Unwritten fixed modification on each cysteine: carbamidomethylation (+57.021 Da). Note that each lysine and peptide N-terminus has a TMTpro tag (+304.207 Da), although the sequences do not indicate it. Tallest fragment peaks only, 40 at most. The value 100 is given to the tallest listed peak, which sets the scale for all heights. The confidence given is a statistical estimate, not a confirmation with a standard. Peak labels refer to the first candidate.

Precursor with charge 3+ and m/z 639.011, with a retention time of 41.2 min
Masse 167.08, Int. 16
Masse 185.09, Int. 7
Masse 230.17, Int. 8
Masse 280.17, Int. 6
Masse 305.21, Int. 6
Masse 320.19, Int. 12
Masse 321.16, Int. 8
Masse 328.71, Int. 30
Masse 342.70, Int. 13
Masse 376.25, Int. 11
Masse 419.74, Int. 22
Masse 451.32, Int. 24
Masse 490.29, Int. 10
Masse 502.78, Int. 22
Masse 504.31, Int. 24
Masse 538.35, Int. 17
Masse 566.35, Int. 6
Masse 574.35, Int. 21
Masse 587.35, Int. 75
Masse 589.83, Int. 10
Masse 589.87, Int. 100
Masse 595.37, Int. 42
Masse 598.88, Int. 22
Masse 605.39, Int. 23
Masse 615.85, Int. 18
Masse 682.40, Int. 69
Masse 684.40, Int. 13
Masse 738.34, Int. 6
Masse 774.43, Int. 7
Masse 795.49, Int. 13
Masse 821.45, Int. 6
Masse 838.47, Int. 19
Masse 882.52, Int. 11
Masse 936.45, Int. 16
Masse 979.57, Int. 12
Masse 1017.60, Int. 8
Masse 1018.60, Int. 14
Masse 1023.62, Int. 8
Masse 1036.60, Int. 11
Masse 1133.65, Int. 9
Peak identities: 451.32: y1 +K | 538.35: y2 +S | 595.37: y3 +G | 682.40: y4 +S | 795.49: y5 +L | 882.52: y6 +S | 979.57: y7 +P | 490.29: y7++ | 1036.60: y8 +G | 1133.65: y9 +P | 615.85: y10++ +P | 376.25: b1 +A | 504.31: b2 +Q | 936.45: b6 | 587.35: b3-H3PO4 | 684.40: b4-H3PO4 | 838.47: b6-H3PO4 | 167.08: internal PS-H2O | 185.09: internal PS | 305.21: tag ion
Assignment: AQT[Phospho]PPGPSLSGSK (99%)
Mods: phosphorylation on T3; Formula: C68[13C]14H138N17[15N]4O28P; Theoretical neutral mass: 1914.0109 Da; Bonds covered: 12 of 12; From protein: Serine/arginine repetitive matrix protein 2 (SRRM2, Q9UQ35); Residues: 1001-1013; Organism: Homo sapiens; Precursor neutral mass: 1914.011 Da; Order not shown by the fragments: none

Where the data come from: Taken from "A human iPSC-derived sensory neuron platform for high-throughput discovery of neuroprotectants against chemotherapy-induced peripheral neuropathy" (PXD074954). This sample is of Homo sapiens origin. Sample conditions: run type: fraction series; extract: Fe-NTA phosphopeptide enrichment; fraction: 14. Proteins were cut into peptides with trypsin. Instrument: Orbitrap Ascend (fragmentation by HCD).